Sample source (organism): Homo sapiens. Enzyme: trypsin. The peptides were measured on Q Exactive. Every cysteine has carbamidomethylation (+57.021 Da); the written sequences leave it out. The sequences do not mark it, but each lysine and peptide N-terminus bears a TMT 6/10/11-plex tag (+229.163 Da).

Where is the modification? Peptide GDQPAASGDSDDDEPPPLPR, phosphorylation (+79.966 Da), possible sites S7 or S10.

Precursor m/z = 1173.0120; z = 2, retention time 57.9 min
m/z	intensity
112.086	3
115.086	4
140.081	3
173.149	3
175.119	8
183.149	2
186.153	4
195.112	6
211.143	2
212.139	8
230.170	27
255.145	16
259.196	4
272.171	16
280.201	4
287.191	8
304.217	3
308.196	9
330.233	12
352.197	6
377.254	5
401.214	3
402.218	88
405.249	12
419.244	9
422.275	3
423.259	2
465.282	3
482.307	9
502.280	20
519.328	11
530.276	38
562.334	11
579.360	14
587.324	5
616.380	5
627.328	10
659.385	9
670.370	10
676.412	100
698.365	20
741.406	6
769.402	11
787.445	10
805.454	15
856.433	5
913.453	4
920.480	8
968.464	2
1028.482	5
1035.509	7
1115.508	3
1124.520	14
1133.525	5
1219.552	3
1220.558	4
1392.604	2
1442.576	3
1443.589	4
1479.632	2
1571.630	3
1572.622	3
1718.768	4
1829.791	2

The evidence from b(7) at 856.433, b(8) at 913.453 and b(9) at 1028.482 fits S10 and not S7. The site turns out to be S10: GDQPAASGDS[+79.9663]DDDEPPPLPR.

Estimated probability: 0.99
Ion assignments:
112.086 Imm-R-NH3
175.119 y(1)
183.149 int. PL-CO
195.112 int. PP
211.143 int. PL
230.170 intact tag
255.145 y(2)-NH3
259.196 a(1)
272.171 y(2)
287.191 b(1)
308.196 int. PPL
402.218 b(2)
405.249 int. PPPL
465.282 y(4)-NH3
482.307 y(4)
502.280 a(3)
530.276 b(3)
562.334 y(5)-NH3
579.360 y(5)
627.328 b(4)
659.385 y(6)-NH3
670.370 a(5)
676.412 y(6)
698.365 b(5)
741.406 a(6)
769.402 b(6)
787.445 y(7)-H2O
805.454 y(7)
856.433 b(7)
913.453 b(8)
920.480 y(8)
1028.482 b(9)
1035.509 y(9)
1219.552 y(11)-H3PO4
1442.576 b(13)-H3PO4
1443.589 b(13)-H3PO4 13C
1571.630 b(14)-H3PO4
1572.622 b(14)-H3PO4 13C